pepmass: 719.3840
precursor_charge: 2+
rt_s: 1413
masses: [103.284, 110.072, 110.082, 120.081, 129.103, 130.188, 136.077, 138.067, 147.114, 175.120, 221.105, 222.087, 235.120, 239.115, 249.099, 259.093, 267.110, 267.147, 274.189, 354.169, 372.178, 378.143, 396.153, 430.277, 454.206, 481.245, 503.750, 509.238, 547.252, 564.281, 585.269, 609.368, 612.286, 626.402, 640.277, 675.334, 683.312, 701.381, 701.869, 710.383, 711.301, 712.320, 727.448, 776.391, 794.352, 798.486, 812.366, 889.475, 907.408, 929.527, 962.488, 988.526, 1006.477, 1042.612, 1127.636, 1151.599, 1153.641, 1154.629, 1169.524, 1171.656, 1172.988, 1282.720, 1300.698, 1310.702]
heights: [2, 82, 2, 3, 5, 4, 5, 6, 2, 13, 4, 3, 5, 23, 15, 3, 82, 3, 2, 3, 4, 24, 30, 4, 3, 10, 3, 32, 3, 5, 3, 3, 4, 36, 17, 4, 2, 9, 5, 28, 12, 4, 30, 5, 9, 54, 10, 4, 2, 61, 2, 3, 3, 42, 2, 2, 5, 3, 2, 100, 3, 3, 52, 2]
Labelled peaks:
1171.66  y11
110.07  Imm-H
267.11  b2
929.53  y9
798.49  y8
1300.70  y12
1042.61  y10
626.40  y6
509.24  b4
727.45  y7
396.15  b3
710.38  precursor-H2O++
378.14  b3-H2O
239.12  a2
640.28  b5
249.10  b2-H2O
175.12  y1
481.25  a4
812.37  b7
794.35  b7-H2O
1153.64  y11-H2O
430.28  y4
612.29  a5
372.18  EEL internal
259.09  EE internal
1154.63  y11-NH3
354.17  EEL-H2O internal
609.37  y6-NH3
274.19  y2
Best match: HEELMATPVGVVR - 99%
PTMs: none | Intensity explained: 86% | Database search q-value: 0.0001 | Order taken from the database: P8-V9, G10-V11

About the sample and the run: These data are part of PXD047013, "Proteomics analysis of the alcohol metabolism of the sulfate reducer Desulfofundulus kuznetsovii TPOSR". This one is from Desulfofundulus sp. TPOSR. Recorded for this sample: strain: TPOSR (DSM 110707); genome: GCF_011393055.1; material: cells; treatment: lactate (20 mM) as electron donor; time: mid-exponential phase. The protein sample was treated with trypsin for digestion. Fragment spectra were generated by HCD and measured on Orbitrap Exploris 480.